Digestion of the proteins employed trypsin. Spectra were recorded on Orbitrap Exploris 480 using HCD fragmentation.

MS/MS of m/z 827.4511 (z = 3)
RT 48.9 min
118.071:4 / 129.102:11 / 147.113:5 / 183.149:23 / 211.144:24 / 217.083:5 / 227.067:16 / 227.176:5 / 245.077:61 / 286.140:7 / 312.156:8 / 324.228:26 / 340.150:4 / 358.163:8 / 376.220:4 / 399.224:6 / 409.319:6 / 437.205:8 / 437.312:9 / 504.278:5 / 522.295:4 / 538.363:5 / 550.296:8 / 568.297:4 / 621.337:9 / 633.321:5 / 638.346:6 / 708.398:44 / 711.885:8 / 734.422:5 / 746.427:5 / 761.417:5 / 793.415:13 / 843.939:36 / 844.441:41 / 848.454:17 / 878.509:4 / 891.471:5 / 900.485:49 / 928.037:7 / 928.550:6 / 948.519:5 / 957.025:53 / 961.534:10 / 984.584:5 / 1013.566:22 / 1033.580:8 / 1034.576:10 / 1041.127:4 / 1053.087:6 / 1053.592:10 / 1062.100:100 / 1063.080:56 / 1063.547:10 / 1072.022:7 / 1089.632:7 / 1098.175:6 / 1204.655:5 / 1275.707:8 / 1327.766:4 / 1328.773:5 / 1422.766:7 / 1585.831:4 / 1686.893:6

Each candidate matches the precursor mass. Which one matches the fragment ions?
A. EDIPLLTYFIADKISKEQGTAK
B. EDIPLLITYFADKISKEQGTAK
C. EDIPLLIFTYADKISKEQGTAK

Option: B; peptide: EDIPLLITYFADKISKEQGTAK. Series b and y, matched ions: 18 for A, 24 for B and 20 for C.

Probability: 99%
Peak annotations: y_1-H2O+ = 129.10, y_1+ = 147.11, internal IP-CO = 183.15, internal IP = 211.14, a_2+ = 217.08, b_2-H2O+ = 227.07, internal LL = 227.18, b_2+ = 245.08, internal IPL = 324.23, b_3-H2O+ = 340.15, b_3+ = 358.16, y_4+ = 376.22, b_4-H2O+ = 437.21, internal IPLL = 437.31, y_5+ = 504.28, internal PLLIT = 538.36, b_5-H2O+ = 550.30, b_5+ = 568.30, y_6+ = 633.32, y_12++ = 638.35, y_19+++ = 708.40, y_13++ = 711.89, y_7+ = 761.42, y_14++ = 793.42, y_15++ = 843.94, y_15++ iso1 = 844.44, y_8+ = 848.45, y_16-H2O++ = 891.47, y_16++ = 900.49, y_17-NH3++ = 948.52, y_17++ = 957.03, y_9+ = 961.53, y_18++ = 1013.57, y_19-H2O++ = 1053.09, y_19-NH3++ = 1053.59, y_19++ = 1062.10, y_10+ = 1089.63, y_11+ = 1204.66, y_12+ = 1275.71, y_13+ = 1422.77, y_14+ = 1585.83, y_15+ = 1686.89